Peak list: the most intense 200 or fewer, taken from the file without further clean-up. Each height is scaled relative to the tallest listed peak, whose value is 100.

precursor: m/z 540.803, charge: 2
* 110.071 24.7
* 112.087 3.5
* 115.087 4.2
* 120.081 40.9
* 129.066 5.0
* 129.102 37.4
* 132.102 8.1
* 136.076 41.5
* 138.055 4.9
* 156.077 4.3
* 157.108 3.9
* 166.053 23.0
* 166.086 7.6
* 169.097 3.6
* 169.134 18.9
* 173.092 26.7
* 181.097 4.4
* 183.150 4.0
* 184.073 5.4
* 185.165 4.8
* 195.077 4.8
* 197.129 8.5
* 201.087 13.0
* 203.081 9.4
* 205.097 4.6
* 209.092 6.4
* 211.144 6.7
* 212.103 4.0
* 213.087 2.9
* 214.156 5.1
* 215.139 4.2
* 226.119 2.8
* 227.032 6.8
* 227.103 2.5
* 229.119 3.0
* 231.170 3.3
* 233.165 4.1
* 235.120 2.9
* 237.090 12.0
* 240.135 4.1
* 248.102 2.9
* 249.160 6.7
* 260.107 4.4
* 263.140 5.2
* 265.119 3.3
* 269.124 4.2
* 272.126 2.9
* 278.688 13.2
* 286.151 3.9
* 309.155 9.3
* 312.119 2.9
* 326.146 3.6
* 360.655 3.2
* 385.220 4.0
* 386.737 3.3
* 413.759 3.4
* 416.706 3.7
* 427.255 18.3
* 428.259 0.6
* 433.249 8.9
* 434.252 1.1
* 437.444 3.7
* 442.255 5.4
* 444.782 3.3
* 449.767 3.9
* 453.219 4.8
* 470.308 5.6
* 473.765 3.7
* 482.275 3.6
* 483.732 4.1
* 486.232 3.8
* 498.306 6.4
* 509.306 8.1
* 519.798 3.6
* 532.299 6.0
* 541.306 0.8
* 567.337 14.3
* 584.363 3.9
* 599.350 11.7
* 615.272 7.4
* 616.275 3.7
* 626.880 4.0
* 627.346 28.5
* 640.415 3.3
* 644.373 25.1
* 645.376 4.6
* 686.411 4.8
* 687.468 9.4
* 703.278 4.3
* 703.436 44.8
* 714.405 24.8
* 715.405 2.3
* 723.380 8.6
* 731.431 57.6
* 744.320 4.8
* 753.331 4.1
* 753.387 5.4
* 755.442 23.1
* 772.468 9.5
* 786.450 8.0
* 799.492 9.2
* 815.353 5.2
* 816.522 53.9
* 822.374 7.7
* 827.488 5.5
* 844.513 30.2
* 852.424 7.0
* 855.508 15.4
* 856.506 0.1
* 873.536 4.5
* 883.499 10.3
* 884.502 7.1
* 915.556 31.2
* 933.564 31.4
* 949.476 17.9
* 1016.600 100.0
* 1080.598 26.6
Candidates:
  RRATVFLAM[+15.9949] | 98%
Mods: oxidation on M9
Share of listed intensity explained: 33%
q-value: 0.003
Stretches of unproven order: R1-V5
Ions assigned:
112.09 → Imm-R-NH3
120.08 → Imm-F
166.05 → y1
173.09 → y2-CH4SO
237.09 → y2
413.76 → b7-H2O 2+
428.26 → RATV internal
449.77 → b8-NH3 2+
567.34 → b5-NH3
584.36 → b5
703.44 → a6
714.41 → b6-NH3
715.41 → b6-NH3 13C
731.43 → b6
816.52 → a7
827.49 → b7-NH3
844.51 → b7
915.56 → b8
1080.60 → prec

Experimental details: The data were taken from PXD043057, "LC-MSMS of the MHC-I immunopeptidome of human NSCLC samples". The specimen is from Homo sapiens. The sample: material: lung tumor tissue; clinical group: non-small cell lung carcinoma; extract: MHC class I immunoprecipitation (W6/32), eluted peptides. Proteolytic digestion was not part of the sample preparation. Measured on orbitrap.